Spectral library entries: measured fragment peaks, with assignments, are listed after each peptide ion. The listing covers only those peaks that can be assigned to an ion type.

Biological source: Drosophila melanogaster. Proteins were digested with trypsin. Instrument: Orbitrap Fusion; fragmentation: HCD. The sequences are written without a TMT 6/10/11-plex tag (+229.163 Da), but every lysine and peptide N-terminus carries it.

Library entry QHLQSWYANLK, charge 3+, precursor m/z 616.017
495.288   100% <b2>
674.442   65% <y4>
376.276   65% <y1>
608.373   55% <b3>
368.719   52% <b4++>
403.230   50% <b5-H2O++>
603.404   50% <y3>
412.235   38% <b5++>
230.170   36% <intact tag>
159.092   35% <imm. W>
489.361   35% <y2>
358.229   31% <b1>
837.506   30% <y5>
736.432   26% <b4>
248.148   18% <b2++>
823.465   18% <b5>
136.076   17% <imm. Y>
467.294   16% <a2>
304.690   16% <b3++>
805.454   15% <b5-H2O>
580.378   10% <a3>
586.378   9% <y3-NH3>
657.415   8% <y4-NH3>
274.119   7% <int. SW>
496.270   7% <b6-H2O++>
246.124   7% <int. SW-CO>
577.802   6% <b7-H2O++>
330.234   6% <a1>
505.275   5% <b6++>
820.479   5% <y5-NH3>
207.113   5% <int. YA-CO>
795.470   5% <a5>
198.088   4% <int. QS-H2O>
708.437   4% <a4>
1110.618   4% <y7>
981.550   4% <a6>
216.098   4% <int. QS>
1023.586   4% <y6>
242.150   3% <int. LQ>
349.151   3% <int. YAN>
235.108   3% <int. YA>
1009.545   3% <b6>
P(correct): 99%

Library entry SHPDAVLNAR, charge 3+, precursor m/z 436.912
317.203   100% <b1>
454.262   96% <b2>
333.675   92% <b4++>
426.267   72% <a2>
213.088   61% <int. PD>
473.284   57% <y4>
643.391   55% <y6>
758.419   48% <y7>
230.171   41% <intact tag>
284.125   33% <int. PDA>
175.119   32% <y1>
289.208   29% <a1>
572.354   27% <y5>
185.093   21% <int. PD-CO>
369.193   21% <b5++>
360.200   21% <y3>
343.173   20% <y3-NH3>
158.093   15% <y1-NH3>
228.135   13% <int. LN>
229.130   13% <y2-NH3>
227.635   11% <b2++>
286.140   10% <int. DAV>
246.157   10% <y2>
456.257   8% <y4-NH3>
666.344   7% <b4>
186.088   7% <int. NA>
855.472   6% <y8>
187.072   5% <int. DA>
299.172   5% <int. LNA>
171.113   4% <int. AV>
383.193   4% <int. PDAV>
143.118   4% <int. AV-CO>
185.165   3% <int. VL-CO>
327.203   3% <int. VLN>
737.381   3% <b5>
418.729   3% <b6++>
213.160   3% <int. VL>
398.241   2% <int. AVLN>
P(correct): 99%

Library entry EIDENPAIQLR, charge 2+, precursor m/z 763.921
830.408   100% <b5>
940.520   60% <y8>
587.323   60% <b3>
359.212   51% <b1>
230.170   42% <intact tag>
998.498   36% <b7>
175.119   35% <y1>
697.435   32% <y6>
716.365   32% <b4>
811.477   28% <y7>
331.217   27% <a1>
1168.630   26% <y10>
1055.546   23% <y9>
472.296   16% <b2>
802.413   12% <a5>
1111.581   12% <b8>
410.239   11% <int. PAIQ>
158.092   10% <y1-NH3>
927.461   10% <b6>
794.451   9% <y7-NH3>
680.408   9% <y6-NH3>
271.176   8% <y2-NH3>
416.261   8% <y3>
399.234   8% <y3-NH3>
242.150   8% <int. IQ>
970.504   8% <a7>
688.371   8% <a4>
288.202   7% <y2>
444.301   7% <a2>
169.097   7% <int. PA>
529.345   5% <y4>
755.413   5% <p-NH3++>
282.181   5% <int. PAI>
754.916   5% <p-H2O++>
1239.640   4% <b9>
922.509   4% <y8-H2O>
981.471   4% <b7-NH3>
1083.587   4% <a8>
812.398   4% <b5-H2O>
523.323   4% <int. PAIQL>
359.119   3% <int. DEN>
813.379   3% <b5-NH3>
283.139   3% <int. NPA>
214.155   3% <int. IQ-CO>
1038.520   3% <y9-NH3>
412.182   3% <int. ENPA>
212.103   3% <int. NP>
P(correct): 99%